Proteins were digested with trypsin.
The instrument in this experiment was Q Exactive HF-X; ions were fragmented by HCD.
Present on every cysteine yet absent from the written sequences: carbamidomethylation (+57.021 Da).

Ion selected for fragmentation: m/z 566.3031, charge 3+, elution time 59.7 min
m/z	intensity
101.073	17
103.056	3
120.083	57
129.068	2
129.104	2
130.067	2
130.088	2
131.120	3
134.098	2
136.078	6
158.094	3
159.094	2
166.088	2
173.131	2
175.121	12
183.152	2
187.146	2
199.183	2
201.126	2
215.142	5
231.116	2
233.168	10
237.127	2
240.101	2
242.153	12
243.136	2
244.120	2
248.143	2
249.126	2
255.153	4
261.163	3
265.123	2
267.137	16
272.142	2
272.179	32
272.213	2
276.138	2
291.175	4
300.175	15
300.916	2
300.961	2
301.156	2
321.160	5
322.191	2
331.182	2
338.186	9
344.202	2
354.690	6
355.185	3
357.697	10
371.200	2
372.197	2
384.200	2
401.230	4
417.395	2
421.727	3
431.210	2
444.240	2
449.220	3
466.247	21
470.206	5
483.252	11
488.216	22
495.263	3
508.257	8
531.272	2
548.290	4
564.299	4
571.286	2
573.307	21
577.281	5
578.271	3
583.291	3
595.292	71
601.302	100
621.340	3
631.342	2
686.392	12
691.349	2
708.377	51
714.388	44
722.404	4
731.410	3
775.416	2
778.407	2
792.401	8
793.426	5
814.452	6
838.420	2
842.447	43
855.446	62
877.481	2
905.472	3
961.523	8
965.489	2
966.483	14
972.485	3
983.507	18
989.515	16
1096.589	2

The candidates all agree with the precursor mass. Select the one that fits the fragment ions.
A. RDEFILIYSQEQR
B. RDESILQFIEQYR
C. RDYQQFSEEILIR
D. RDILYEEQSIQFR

Answer: B

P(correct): 0.99
Fragment matches: imm(Q) (101.073); imm(F) (120.083); imm(Y) (136.078); y1-NH3+ (158.094); internal SI-CO (173.131); y1+ (175.121); internal SI (201.126); internal IE-CO (215.142); internal FI-CO (233.168); internal LQ (242.153); internal IE (243.136); internal QF-CO (248.143); internal FI (261.163); b2+ (272.142); internal QF (276.138); b5++ (301.156); y2-NH3+ (321.160); y2+ (338.186); y5++ (354.690); b6++ (357.697); internal IEQ (371.200); b7++ (421.727); y3-NH3+ (449.220); y3+ (466.247); b4-H2O+ (470.206); y7-H2O++ (483.252); b4+ (488.216); b8++ (495.263); a5+ (573.307); y4-H2O+ (577.281); b5-H2O+ (583.291); y4+ (595.292); b5+ (601.302); a6+ (686.392); y5-NH3+ (691.349); y5+ (708.377); b6+ (714.388); a7+ (814.452); y6-NH3+ (838.420); b7+ (842.447); y6+ (855.446); a8+ (961.523); y7-H2O+ (965.489); y7-NH3+ (966.483); b8-NH3+ (972.485); y7+ (983.507); b8+ (989.515); y8+ (1096.589)